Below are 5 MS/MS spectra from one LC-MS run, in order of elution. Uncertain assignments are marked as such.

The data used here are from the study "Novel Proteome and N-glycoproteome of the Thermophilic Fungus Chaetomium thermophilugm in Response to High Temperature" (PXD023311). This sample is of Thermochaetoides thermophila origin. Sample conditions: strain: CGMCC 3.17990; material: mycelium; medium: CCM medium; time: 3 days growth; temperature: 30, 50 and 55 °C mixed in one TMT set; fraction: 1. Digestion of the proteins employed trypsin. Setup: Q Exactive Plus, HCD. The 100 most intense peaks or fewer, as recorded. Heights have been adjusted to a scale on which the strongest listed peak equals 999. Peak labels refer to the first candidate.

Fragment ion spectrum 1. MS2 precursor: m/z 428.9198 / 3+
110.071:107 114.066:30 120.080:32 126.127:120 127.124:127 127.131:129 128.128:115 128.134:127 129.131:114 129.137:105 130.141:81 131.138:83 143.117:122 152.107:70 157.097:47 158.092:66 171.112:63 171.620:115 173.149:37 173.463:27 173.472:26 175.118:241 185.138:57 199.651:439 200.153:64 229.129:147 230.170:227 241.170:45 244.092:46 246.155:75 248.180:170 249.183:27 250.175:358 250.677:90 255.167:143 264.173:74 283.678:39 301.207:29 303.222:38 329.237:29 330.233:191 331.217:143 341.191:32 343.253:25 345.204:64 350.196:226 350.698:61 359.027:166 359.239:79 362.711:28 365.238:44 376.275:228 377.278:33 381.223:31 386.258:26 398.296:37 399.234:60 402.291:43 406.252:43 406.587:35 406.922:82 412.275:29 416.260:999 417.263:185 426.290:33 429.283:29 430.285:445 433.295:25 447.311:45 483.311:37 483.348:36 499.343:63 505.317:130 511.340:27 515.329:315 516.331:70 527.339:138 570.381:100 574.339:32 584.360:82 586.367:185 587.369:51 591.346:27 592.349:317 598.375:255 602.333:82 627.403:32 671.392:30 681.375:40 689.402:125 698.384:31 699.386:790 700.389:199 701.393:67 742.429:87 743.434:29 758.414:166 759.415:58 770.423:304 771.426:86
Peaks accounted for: 126.127 reporter ion, 127.124 reporter ion, 127.131 reporter ion, 128.128 reporter ion, 128.134 reporter ion, 129.131 reporter ion, 129.137 reporter ion, 130.141 reporter ion, 131.138 reporter ion, 158.092 y1-NH3, 175.118 y1, 229.129 y2-NH3, 230.170 cleaved tag, 246.155 y2, 343.253 b1, 359.239 y3, 399.234 y4-NH3, 416.260 y4, 417.263 y4 isotope, 499.343 a3, 527.339 b3, 586.367 y6, 587.369 y6 isotope, 671.392 a4, 681.375 b4-H2O, 699.386 b4, 700.389 b4 isotope, 701.393 b4 2nd isotope, 758.414 y7, 759.415 y7 isotope
Putative peptide: [TMT6plex]-LPSD[Carbamidomethyl]GIGLAR
Chance of being right: 75%
Not ruled out: anything else - 25%

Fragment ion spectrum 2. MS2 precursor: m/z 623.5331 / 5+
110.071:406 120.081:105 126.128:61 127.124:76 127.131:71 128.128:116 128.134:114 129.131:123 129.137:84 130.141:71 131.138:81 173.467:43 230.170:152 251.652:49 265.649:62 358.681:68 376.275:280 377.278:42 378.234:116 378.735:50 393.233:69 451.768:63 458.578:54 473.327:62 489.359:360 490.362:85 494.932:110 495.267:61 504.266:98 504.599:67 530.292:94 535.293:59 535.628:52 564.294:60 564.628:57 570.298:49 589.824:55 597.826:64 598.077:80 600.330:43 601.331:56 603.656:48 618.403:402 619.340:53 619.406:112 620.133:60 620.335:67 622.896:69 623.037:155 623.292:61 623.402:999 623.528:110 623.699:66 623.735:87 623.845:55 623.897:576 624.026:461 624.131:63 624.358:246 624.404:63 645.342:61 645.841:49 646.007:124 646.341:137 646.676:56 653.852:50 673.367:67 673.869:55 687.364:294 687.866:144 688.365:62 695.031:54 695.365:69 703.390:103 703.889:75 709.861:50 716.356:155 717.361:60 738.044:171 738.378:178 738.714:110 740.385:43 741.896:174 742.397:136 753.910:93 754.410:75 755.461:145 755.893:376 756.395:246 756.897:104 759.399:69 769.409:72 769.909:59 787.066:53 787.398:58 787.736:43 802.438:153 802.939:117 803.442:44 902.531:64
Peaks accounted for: 110.071 imm(H), 120.081 imm(F), 126.128 reporter ion, 127.124 reporter ion, 127.131 reporter ion, 128.128 reporter ion, 128.134 reporter ion, 129.131 reporter ion, 129.137 reporter ion, 130.141 reporter ion, 131.138 reporter ion, 230.170 cleaved tag, 265.649 b2++, 358.681 b4++, 376.275 y1, 377.278 y1 isotope, 378.234 y4++, 378.735 y4++ isotope, 393.233 b1, 451.768 y5++, 458.578 b8+++, 489.359 y2, 490.362 y2 isotope, 504.266 b9+++, 504.599 b9+++ isotope, 530.292 b2, 535.293 y11+++, 535.628 y11+++ isotope, 570.298 b11+++, 589.824 y7++, 601.331 b3, 618.403 y3, 619.406 y3 isotope, 620.133 p-NH3^5, 620.335 p-NH3^5 isotope, 645.342 y8-NH3++, 645.841 y8-NH3++ isotope, 646.007 b13+++, 646.341 b13+++ isotope, 646.676 b13+++ 2nd isotope, 653.852 y8++, 687.364 b8++, 687.866 b8++ isotope, 688.365 a4, 695.031 b14+++, 695.365 b14+++ isotope, 703.390 y9++, 703.889 y9++ isotope, 716.356 b4, 717.361 b4 isotope, 738.044 b15+++, 738.378 b15+++ isotope, 738.714 b15+++ 2nd isotope, 753.910 y10++, 754.410 y10++ isotope, 755.461 y4, 755.893 b9++, 756.395 b9++ isotope, 756.897 b9++ 2nd isotope, 787.066 b16+++, 787.398 b16+++ isotope, 787.736 b16+++ 2nd isotope, 802.438 y11++, 802.939 y11++ isotope, 803.442 y11++ 2nd isotope, 902.531 y5
Putative peptide: [TMT6plex]-YHAN[Deamidated]GNK[TMT6plex]EHPTVQFEFHEIK[TMT6plex]
Chance of being right: 99%

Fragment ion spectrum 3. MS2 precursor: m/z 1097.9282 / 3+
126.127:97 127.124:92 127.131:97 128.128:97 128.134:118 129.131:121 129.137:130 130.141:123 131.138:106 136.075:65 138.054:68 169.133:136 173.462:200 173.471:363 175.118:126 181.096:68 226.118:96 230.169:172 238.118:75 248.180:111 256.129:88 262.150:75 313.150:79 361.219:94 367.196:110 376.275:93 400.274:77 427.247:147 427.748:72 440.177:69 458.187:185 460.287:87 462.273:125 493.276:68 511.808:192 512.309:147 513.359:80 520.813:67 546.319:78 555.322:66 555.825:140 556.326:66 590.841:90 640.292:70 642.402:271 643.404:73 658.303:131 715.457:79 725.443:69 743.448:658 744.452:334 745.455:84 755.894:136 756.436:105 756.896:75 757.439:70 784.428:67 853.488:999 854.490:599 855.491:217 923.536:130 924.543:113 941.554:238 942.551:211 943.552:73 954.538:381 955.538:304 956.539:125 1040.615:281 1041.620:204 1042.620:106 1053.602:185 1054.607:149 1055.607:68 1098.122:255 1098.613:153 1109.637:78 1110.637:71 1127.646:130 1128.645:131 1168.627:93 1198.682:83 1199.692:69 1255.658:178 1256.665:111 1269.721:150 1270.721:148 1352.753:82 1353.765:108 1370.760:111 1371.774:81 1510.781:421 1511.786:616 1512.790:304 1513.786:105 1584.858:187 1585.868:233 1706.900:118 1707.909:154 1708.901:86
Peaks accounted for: 126.127 reporter ion, 127.124 reporter ion, 127.131 reporter ion, 128.128 reporter ion, 128.134 reporter ion, 129.131 reporter ion, 129.137 reporter ion, 130.141 reporter ion, 131.138 reporter ion, 175.118 y1, 226.118 int(PQ), 230.169 cleaved tag, 238.118 int(PSA-H2O), 256.129 int(PSA), 262.150 y2, 361.219 y3, 400.274 b2, 427.247 y8++, 427.748 y8++ isotope, 458.187 int(PSASD), 460.287 y4, 493.276 int(PPQAV), 513.359 b3, 642.402 b4, 643.404 b4 isotope, 715.457 a5, 725.443 b5-H2O, 743.448 b5, 744.452 b5 isotope, 745.455 b5 2nd isotope, 755.894 y15++, 756.436 y7, 757.439 y7 isotope, 853.488 y8, 854.490 y8 isotope, 855.491 y8 2nd isotope, 923.536 b7-H2O, 924.543 b7-H2O isotope, 941.554 b7, 942.551 b7 isotope, 943.552 b7 2nd isotope, 954.538 y9, 955.538 y9 isotope, 956.539 y9 2nd isotope, 1040.615 b8, 1041.620 b8 isotope, 1042.620 b8 2nd isotope, 1053.602 y10, 1054.607 y10 isotope, 1055.607 y10 2nd isotope, 1109.637 b9-H2O, 1110.637 b9-H2O isotope, 1127.646 b9, 1128.645 b9 isotope, 1168.627 y11, 1198.682 b10, 1199.692 b10 isotope, 1255.658 y12, 1256.665 y12 isotope, 1269.721 b11, 1270.721 b11 isotope, 1352.753 b12-H2O, 1353.765 b12-H2O isotope, 1370.760 b12, 1371.774 b12 isotope, 1510.781 y15, 1511.786 y15 isotope, 1512.790 y15 2nd isotope, 1513.786 y15 3rd isotope, 1584.858 b14, 1585.868 b14 isotope, 1706.900 y17, 1707.909 y17 isotope, 1708.901 y17 2nd isotope
Putative peptide: [TMT6plex]-GLLETPTVSAATVDPVPSASDVTPPQAVVSR selected as M+1
Chance of being right: 99%

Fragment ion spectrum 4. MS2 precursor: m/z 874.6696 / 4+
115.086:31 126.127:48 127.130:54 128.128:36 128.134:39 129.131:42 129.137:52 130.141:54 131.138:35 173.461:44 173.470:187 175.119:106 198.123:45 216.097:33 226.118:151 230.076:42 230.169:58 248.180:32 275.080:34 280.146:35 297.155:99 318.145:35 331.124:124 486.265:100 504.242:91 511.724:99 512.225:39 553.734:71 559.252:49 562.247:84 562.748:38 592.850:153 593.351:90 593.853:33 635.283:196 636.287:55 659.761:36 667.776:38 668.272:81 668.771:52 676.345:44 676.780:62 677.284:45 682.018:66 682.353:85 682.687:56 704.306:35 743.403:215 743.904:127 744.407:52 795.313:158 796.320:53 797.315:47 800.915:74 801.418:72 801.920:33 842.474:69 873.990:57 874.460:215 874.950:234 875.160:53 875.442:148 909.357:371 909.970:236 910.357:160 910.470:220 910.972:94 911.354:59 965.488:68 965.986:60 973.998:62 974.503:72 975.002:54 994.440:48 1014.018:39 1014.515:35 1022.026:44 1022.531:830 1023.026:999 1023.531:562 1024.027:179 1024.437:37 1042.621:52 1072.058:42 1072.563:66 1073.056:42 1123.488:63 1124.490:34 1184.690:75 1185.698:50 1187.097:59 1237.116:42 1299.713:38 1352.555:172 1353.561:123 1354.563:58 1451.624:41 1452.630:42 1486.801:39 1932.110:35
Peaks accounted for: 126.127 reporter ion, 127.130 reporter ion, 128.128 reporter ion, 128.134 reporter ion, 129.131 reporter ion, 129.137 reporter ion, 130.141 reporter ion, 131.138 reporter ion, 175.119 y1, 198.123 int(PQ-CO), 216.097 int(TN), 226.118 int(PQ), 230.076 int(ND), 230.169 cleaved tag, 275.080 int(C[Carbamidomethyl]N), 297.155 int(PQA), 331.124 int(TND), 486.265 y4, 504.242 b2, 559.252 int(PQAFD), 592.850 y9++, 593.351 y9++ isotope, 593.853 y9++ 2nd isotope, 635.283 b3, 636.287 b3 isotope, 682.018 y16+++, 682.353 y16+++ isotope, 682.687 y16+++ 2nd isotope, 743.403 y11++, 743.904 y11++ isotope, 744.407 y11++ 2nd isotope, 795.313 b4, 796.320 b4 isotope, 800.915 y12++, 801.418 y12++ isotope, 801.920 y12++ 2nd isotope, 909.357 b5, 909.970 y14++, 910.357 b5 isotope, 910.470 y14++ isotope, 910.972 y14++ 2nd isotope, 911.354 b5 2nd isotope, 965.488 y15-NH3++, 965.986 y15-NH3++ isotope, 973.998 y15++, 974.503 y15++ isotope, 975.002 y15++ 2nd isotope, 1014.018 y16-NH3++, 1014.515 y16-NH3++ isotope, 1022.531 y16++, 1023.026 y16++ isotope, 1023.531 y16++ 2nd isotope, 1024.027 y16++ 3rd isotope, 1042.621 y7, 1072.058 y17++, 1072.563 y17++ isotope, 1073.056 y17++ 2nd isotope, 1123.488 b7, 1124.490 b7 isotope, 1184.690 y9, 1185.698 y9 isotope, 1237.116 y20++, 1299.713 y10, 1352.555 b9, 1353.561 b9 isotope, 1354.563 b9 2nd isotope, 1451.624 b10, 1452.630 b10 isotope
Putative peptide: [TMT6plex]-C[Carbamidomethyl]NMC[Carbamidomethyl]NLTNDVPQAFDWDAAAQK[TMT6plex]PVDR selected as M+1
Chance of being right: 99%

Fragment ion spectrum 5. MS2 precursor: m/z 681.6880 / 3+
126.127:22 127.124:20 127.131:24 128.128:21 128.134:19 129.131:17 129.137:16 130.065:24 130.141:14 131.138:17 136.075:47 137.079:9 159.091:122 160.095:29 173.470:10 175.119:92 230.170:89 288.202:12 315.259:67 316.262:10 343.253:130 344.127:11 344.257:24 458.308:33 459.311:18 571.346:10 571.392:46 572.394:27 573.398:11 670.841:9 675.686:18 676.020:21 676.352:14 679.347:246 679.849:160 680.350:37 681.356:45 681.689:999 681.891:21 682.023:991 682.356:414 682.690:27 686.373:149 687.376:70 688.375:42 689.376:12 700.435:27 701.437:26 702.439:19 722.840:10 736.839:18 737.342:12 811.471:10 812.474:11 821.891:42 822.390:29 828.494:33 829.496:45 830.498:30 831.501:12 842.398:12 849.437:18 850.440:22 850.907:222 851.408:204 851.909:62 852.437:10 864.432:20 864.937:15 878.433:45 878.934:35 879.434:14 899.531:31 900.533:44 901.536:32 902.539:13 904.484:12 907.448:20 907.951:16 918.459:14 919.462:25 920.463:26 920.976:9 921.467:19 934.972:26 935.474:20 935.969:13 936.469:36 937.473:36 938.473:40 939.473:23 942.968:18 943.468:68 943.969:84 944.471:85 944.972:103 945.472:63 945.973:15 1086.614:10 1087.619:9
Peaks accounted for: none
Putative peptide: no reliable match